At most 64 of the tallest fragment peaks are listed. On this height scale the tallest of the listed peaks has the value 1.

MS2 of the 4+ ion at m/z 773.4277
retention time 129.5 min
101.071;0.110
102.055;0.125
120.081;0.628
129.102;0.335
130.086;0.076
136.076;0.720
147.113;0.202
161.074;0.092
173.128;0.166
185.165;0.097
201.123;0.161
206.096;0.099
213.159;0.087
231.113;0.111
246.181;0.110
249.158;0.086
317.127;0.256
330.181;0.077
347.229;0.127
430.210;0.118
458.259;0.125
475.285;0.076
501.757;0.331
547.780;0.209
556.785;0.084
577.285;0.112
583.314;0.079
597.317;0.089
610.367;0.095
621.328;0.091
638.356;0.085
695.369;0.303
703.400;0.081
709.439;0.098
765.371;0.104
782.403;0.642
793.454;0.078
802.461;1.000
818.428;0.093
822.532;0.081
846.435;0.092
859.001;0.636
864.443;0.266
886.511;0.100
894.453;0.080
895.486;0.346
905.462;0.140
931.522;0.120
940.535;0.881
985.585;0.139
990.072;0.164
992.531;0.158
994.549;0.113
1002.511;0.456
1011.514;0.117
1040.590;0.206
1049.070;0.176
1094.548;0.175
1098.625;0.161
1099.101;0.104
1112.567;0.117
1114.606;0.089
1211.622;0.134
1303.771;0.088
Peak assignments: 147.113 -> y1 +K | 246.181 -> y2 +V | 347.229 -> y3 +T | 475.285 -> y4 +Q | 638.356 -> y5 +Y | 695.369 -> y6 +G | 782.403 -> y7 +S | 895.486 -> y8 +L | 994.549 -> y9 +V | 1303.771 -> y12 +PVI | 802.461 -> y15++ +GSR | 859.001 -> y16++ +L | 940.535 -> y17++ +Y | 990.072 -> y18++ +V | 1040.590 -> y19++ +T | 201.123 -> b2 +LS | 458.259 -> b4 +KE | 621.328 -> b5 +Y | 765.371 -> b7 +GS | 864.443 -> b8 +V | 1011.514 -> b9 +F | 1112.567 -> b10 +T | 556.785 -> b10++ | 1211.622 -> b11 +V | 992.531 -> b18++ | 1049.070 -> b19++ +I | 129.102 -> y1-H2O | 130.086 -> y1-NH3 | 793.454 -> y15-H2O++ | 931.522 -> y17-H2O++ | 846.435 -> b8-H2O | 1094.548 -> b10-H2O | 547.780 -> b10-H2O++ | 597.317 -> b11-H2O++ | 173.128 -> a2 | 185.165 -> internal VI-CO | 213.159 -> internal VI | 101.071 -> immonium Q | 102.055 -> immonium E | 120.081 -> immonium F | 136.076 -> immonium Y
Candidate: LSKEYGSVFTVYLGSRPVIVLSGYQTVK
Est. probability: 0.99
Order not fixed by the main ion series: L1-S2, K3-E4, G6-S7, G14-R16, P17-V18

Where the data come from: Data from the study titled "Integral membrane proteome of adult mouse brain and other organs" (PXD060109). Origin (species): Mus musculus. Sample details: genotype: wild type; material: lung; extract: integral membrane fraction (carbonate-extracted); time: adult. Digestion: trypsin.